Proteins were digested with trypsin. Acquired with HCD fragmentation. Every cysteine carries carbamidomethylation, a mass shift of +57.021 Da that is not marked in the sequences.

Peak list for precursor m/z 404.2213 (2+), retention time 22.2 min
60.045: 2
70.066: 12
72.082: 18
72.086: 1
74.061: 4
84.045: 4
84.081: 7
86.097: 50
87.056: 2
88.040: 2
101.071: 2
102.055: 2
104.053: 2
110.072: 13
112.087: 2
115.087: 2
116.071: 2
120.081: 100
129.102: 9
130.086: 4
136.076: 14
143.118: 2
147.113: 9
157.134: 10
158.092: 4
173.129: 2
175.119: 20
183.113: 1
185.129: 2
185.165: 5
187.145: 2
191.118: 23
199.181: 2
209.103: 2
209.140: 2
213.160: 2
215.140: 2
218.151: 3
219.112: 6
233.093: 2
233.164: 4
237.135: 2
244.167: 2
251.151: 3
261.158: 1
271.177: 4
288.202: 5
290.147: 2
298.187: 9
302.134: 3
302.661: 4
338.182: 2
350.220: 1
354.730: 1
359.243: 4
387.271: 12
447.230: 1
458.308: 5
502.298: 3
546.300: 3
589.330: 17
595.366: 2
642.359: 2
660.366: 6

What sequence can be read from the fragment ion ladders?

At charge 2+, a precursor m/z of 404.2213 gives a neutral mass of 806.428 Da.

y-ion series, C-terminus onward, starting at 19.018 (water plus a proton):
y1 175.119: +156.101 = R
y2 288.202: +113.083 = L/I
y3 387.271: +99.069 = V
y4 502.298: +115.027 = D
y5 589.330: +87.032 = S
y6 660.366: +71.036 = A
Remainder from the last y ion to MH+: 147.07 = F

Match: FASDVLR, calculated mass 806.429 Da. Caveat: nothing in these steps tells L from I.

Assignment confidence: 0.99
Fragment matches: 60.05 (imm S), 72.08 (imm V), 86.10 (imm L/I), 88.04 (imm D), 112.09 (imm R-NH3), 120.08 (imm F), 158.09 (y(1)-NH3), 175.12 (y(1)), 185.17 (internal-VL-CO), 191.12 (a(2)), 213.16 (internal-VL), 219.11 (b(2)), 271.18 (y(2)-NH3), 288.20 (y(2)), 302.13 (internal-SDV), 387.27 (y(3)), 502.30 (y(4)), 589.33 (y(5)), 642.36 (y(6)-H2O), 660.37 (y(6))